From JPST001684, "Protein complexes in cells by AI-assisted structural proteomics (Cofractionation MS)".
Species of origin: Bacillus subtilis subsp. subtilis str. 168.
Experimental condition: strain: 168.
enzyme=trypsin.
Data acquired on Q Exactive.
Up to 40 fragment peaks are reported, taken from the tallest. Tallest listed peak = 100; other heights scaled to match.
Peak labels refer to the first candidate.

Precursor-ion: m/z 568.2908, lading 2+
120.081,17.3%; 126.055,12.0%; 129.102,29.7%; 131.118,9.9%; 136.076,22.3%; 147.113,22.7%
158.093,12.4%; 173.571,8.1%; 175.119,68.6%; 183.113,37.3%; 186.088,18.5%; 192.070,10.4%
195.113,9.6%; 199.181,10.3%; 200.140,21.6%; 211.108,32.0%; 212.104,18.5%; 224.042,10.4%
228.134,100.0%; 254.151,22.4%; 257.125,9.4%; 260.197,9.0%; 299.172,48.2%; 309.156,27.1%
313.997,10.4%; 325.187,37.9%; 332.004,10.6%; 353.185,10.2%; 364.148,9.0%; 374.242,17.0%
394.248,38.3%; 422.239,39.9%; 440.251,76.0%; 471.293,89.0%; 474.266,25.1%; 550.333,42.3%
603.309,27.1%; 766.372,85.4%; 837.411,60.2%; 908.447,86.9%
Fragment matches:
| m/z | ion |
|---|---|
| 228.134 | b2 |
| 908.447 | y8 |
| 766.372 | y6 |
| 175.119 | y1 |
| 837.411 | y7 |
| 299.172 | b3 |
| 211.108 | b2-17 |
| 603.309 | y5 |
| 474.266 | y4 |
| 136.076 | imm(Y) |
| 200.140 | a2 |
| 186.088 | int NA |
| 158.093 | y1-17 |
| 353.185 | b4-17 |
| 257.125 | int NAA |
| 364.148 | int AYE |
Peptide: LNAAYEAIDR - confident, 99%
PTMs: none
Error: +0.1 ppm
Backbone bonds with an ion: 6 of 9
From protein: Acetyl-coenzyme A synthetase (acsA, P39062)
Residues: 42-51
Species: Bacillus subtilis